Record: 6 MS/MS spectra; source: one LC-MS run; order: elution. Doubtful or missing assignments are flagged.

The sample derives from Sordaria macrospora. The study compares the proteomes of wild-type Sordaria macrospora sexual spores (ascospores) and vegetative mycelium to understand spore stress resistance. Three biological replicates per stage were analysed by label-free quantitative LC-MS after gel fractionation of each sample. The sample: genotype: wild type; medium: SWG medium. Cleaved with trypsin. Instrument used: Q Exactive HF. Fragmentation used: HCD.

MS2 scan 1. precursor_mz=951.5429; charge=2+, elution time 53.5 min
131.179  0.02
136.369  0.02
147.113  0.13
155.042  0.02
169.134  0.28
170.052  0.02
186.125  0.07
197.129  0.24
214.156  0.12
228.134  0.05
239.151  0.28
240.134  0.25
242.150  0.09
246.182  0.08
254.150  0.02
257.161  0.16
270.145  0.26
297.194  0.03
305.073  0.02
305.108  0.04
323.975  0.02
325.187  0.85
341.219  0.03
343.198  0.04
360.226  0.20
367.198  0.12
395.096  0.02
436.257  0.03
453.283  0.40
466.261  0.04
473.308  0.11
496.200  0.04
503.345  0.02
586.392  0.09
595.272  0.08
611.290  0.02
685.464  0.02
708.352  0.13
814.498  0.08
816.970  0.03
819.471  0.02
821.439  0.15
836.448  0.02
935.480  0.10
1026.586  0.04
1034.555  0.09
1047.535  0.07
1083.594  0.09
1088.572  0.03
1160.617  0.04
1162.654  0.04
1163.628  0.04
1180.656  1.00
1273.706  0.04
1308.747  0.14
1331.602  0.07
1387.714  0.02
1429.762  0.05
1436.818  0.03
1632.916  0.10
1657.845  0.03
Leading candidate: [Formyl]-QIPVQKPGPDEVLINVK
Conf.: high
Calculated mass: 1901.0622 Da
Measured neutral mass: 1901.071 Da
Annotated peaks:
* 147.113 = y1
* 246.182 = y2
* 360.226 = y3
* 473.308 = y4
* 586.392 = y5
* 685.464 = y6
* 814.498 = y7
* 1026.586 = y9
* 1083.594 = y10
* 1180.656 = y11
* 1308.747 = y12
* 1436.818 = y13
* 1632.916 = y15
* 816.970 = y15²⁺
* 270.145 = b2
* 367.198 = b3
* 466.261 = b4
* 819.471 = b7
* 1088.572 = b10
* 1429.762 = b13
* 343.198 = y3-NH3
* 1162.654 = y11-H2O
* 1163.628 = y11-NH3
* 242.150 = a2
* 169.134 = int PV-CO
* 197.129 = int PV
* 228.134 = int VQ
* 257.161 = int QK
* 325.187 = int PVQ
* 341.219 = int LIN
* 453.283 = int PVQK
* 496.200 = int PGPDE
* 595.272 = int PGPDEV

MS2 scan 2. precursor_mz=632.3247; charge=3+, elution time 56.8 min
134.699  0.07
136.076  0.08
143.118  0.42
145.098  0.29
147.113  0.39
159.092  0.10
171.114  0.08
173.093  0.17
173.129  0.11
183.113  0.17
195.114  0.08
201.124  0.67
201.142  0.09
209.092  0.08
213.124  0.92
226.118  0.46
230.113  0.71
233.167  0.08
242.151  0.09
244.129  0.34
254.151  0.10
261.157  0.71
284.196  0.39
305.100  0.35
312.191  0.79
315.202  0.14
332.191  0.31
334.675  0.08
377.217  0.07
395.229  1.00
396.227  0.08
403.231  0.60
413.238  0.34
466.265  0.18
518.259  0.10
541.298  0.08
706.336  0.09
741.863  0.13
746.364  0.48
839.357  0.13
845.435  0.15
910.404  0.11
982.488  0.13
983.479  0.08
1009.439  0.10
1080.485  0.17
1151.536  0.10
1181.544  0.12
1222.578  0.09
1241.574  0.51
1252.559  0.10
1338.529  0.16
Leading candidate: [Formyl]-LAVTAGIGSDHVDLDAANK
Conf.: high
Calculated mass: 1893.9432 Da
Measured neutral mass: 1893.952 Da
Annotated peaks:
* 147.113 = y1
* 261.157 = y2
* 332.191 = y3
* 403.231 = y4
* 518.259 = y5
* 746.364 = y7
* 845.435 = y8
* 982.488 = y9
* 1241.574 = y12
* 706.336 = y14²⁺
* 741.863 = y15²⁺
* 213.124 = b2
* 312.191 = b3
* 413.238 = b4
* 541.298 = b6
* 244.129 = y2-NH3
* 1080.485 = y10-NH3
* 195.114 = b2-H2O
* 395.229 = b4-H2O
* 466.265 = b5-H2O
* 284.196 = a3
* 143.118 = int AV-CO
* 145.098 = int TA-CO
* 171.114 = int AV
* 173.093 = int TA
* 173.129 = int VT-CO
* 183.113 = int VT-H2O
* 201.124 = int VT
* 230.113 = int TAG
* 242.151 = int AGI

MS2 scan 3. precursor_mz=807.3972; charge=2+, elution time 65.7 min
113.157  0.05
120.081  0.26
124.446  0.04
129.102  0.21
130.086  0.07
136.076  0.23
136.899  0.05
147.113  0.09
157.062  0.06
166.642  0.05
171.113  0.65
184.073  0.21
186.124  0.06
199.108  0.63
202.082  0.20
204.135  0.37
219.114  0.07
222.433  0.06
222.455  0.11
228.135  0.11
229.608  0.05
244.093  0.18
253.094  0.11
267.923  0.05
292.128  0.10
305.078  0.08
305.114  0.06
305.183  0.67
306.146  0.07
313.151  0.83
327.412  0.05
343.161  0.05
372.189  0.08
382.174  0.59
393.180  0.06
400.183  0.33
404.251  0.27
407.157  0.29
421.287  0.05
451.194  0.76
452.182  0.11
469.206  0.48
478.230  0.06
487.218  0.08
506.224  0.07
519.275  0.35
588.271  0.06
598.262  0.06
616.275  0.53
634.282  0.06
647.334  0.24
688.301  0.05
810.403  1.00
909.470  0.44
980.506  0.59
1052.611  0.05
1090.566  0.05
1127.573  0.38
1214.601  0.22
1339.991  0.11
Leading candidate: [Formyl]-GINSSFAVYQDVTGK
Conf.: high
Calculated mass: 1612.7733 Da
Measured neutral mass: 1612.780 Da
Annotated peaks:
* 147.113 = y1
* 204.135 = y2
* 305.183 = y3
* 404.251 = y4
* 519.275 = y5
* 647.334 = y6
* 810.403 = y7
* 909.470 = y8
* 980.506 = y9
* 1127.573 = y10
* 1214.601 = y11
* 199.108 = b2
* 313.151 = b3
* 400.183 = b4
* 487.218 = b5
* 634.282 = b6
* 129.102 = y1-H2O
* 130.086 = y1-NH3
* 186.124 = y2-H2O
* 382.174 = b4-H2O
* 469.206 = b5-H2O
* 616.275 = b6-H2O
* 688.301 = b7-NH3
* 171.113 = a2
* 372.189 = a4
* 184.073 = int NS-H2O
* 202.082 = int NS
* 219.114 = int FA
* 228.135 = int IN
* 244.093 = int QD
* 292.128 = int YQ
* 306.146 = int SFA
* 343.161 = int QDV
* 393.180 = int SSFA
* 407.157 = int YQD
* 506.224 = int VYQD
* 120.081 = immonium F
* 136.076 = immonium Y

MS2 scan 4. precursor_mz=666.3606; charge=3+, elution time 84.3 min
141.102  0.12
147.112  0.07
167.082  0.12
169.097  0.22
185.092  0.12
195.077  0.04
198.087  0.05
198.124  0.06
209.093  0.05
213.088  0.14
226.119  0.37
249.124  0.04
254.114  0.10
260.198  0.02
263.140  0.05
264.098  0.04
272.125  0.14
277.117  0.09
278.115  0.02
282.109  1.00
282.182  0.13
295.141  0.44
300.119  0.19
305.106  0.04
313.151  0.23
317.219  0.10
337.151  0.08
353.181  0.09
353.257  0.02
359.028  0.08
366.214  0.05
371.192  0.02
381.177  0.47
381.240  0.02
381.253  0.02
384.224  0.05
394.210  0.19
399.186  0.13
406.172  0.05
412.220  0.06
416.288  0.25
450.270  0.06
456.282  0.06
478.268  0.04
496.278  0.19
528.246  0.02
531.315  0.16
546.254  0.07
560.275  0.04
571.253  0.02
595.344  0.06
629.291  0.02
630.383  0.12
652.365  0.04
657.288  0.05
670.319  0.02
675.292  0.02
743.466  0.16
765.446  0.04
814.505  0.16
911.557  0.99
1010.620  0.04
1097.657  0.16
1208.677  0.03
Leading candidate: [Formyl]-SPSVFEPQSVPALVDVGLK
Conf.: high
Calculated mass: 1996.0517 Da
Measured neutral mass: 1996.060 Da
Annotated peaks:
* 147.112 = y1
* 260.198 = y2
* 317.219 = y3
* 416.288 = y4
* 531.315 = y5
* 630.383 = y6
* 743.466 = y7
* 814.505 = y8
* 911.557 = y9
* 456.282 = y9²⁺
* 1010.620 = y10
* 1097.657 = y11
* 213.088 = b2
* 300.119 = b3
* 399.186 = b4
* 546.254 = b5
* 195.077 = b2-H2O
* 282.109 = b3-H2O
* 381.177 = b4-H2O
* 528.246 = b5-H2O
* 657.288 = b6-H2O
* 185.092 = a2
* 272.125 = a3
* 371.192 = a4
* 141.102 = int PA-CO
* 169.097 = int PA
* 198.124 = int PQ-CO
* 226.119 = int PQ
* 249.124 = int FE-CO
* 277.117 = int FE
* 282.182 = int PAL
* 295.141 = int PQS-H2O
* 313.151 = int PQS
* 381.253 = int VPAL
* 412.220 = int PQSV
* 496.278 = int PALVD
* 560.275 = int PSVFE
* 595.344 = int PALVDV

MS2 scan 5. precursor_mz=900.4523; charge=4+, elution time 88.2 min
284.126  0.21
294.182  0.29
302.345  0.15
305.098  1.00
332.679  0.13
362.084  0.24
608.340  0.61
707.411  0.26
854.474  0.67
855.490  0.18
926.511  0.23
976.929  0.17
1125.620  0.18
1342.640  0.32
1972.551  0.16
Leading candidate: LPVVNFAAGGVATPADAALMM[Oxidation]ELGC[Carbamidomethyl]DGVFVGSGIFK isolated at M+1
Conf.: very low
Competing matches: LPVVNFAAGGVATPADAALM[Oxidation]MELGC[Carbamidomethyl]DGVFVGSGIFK isolated at M+1 (very low)
The fragments leave the site open.
Measured neutral mass: 3597.780 Da (M+1 peak)
Annotated peaks for the first candidate:
* 294.182 = y2
* 608.340 = y6
* 707.411 = y7
* 854.474 = y8
* 1342.640 = y13
* 926.511 = b10
* 284.126 = int PAD

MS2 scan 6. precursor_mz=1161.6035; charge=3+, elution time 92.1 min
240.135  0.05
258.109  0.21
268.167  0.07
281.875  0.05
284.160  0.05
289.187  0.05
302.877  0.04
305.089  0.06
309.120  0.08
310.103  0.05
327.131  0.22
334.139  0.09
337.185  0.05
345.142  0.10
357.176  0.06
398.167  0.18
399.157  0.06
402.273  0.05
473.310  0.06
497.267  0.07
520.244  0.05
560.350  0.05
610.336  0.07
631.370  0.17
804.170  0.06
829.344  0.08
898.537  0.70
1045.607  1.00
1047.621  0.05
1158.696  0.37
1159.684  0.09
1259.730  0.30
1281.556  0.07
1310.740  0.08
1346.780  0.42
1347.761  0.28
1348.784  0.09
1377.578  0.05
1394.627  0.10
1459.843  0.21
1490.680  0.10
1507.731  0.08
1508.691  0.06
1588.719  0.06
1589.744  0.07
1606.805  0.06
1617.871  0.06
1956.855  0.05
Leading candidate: TSYPAAC[Carbamidomethyl]NSVETLLVQESALSTIFPAVASALAAK isolated at M+2
Conf.: moderate
Competing matches: TSYPAAC[Carbamidomethyl]NSVETLLVQ[Deamidated]ESALSTIFPAVASALAAK isolated at M+1 (very low)
The extra dalton could be deamidation or an isotope peak.
Measured neutral mass: 3481.789 Da (M+2 peak)
Annotated peaks for the first candidate:
* 289.187 = y3
* 402.273 = y4
* 473.310 = y5
* 560.350 = y6
* 631.370 = y7
* 898.537 = y10
* 1045.607 = y11
* 1158.696 = y12
* 1259.730 = y13
* 1346.780 = y14
* 1459.843 = y15
* 520.244 = b5
* 1281.556 = b12
* 1394.627 = b13
* 1507.731 = b14
* 1606.805 = b15
* 334.139 = b3-H2O
* 1377.578 = b13-NH3
* 1490.680 = b14-NH3
* 1589.744 = b15-NH3
* 240.135 = int PAA
* 258.109 = int QE
* 268.167 = int PAV
* 327.131 = int QES-H2O
* 345.142 = int QES
* 357.176 = int VQE